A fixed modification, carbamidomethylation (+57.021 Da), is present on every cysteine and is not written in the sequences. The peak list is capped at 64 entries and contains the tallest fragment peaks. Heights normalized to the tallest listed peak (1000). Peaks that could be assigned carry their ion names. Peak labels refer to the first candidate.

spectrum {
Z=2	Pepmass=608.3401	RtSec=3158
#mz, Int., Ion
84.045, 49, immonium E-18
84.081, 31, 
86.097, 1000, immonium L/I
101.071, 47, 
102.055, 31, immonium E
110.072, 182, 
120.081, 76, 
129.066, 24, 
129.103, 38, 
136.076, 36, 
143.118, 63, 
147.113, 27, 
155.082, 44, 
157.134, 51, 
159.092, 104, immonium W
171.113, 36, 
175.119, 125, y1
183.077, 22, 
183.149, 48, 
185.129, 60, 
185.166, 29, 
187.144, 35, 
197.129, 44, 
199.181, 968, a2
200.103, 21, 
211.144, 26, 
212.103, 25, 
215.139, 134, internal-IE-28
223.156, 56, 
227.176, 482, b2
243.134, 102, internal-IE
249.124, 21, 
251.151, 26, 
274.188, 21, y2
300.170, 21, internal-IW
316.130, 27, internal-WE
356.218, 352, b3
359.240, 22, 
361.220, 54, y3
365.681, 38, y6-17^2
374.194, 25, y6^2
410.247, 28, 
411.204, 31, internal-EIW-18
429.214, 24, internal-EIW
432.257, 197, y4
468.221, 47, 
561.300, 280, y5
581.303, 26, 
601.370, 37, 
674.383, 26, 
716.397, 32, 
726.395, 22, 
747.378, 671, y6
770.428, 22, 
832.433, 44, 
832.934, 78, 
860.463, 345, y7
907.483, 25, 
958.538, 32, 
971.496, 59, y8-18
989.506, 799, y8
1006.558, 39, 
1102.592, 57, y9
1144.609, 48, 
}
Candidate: LIEIWEASVR (prob. 99%)
Error: -0.2 ppm
Matched intensity: 79%
Backbone bonds with an ion: 9 of 9
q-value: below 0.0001
Source protein: GNAT family N-acetyltransferase (GPY51_04795, A0A6L9JJW7)
Position in protein: 14-23

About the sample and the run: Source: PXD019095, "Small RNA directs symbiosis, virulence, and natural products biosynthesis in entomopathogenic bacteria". Source species: Photorhabdus laumondii. Cleavage enzyme: trypsin. The instrument in this experiment was Q Exactive.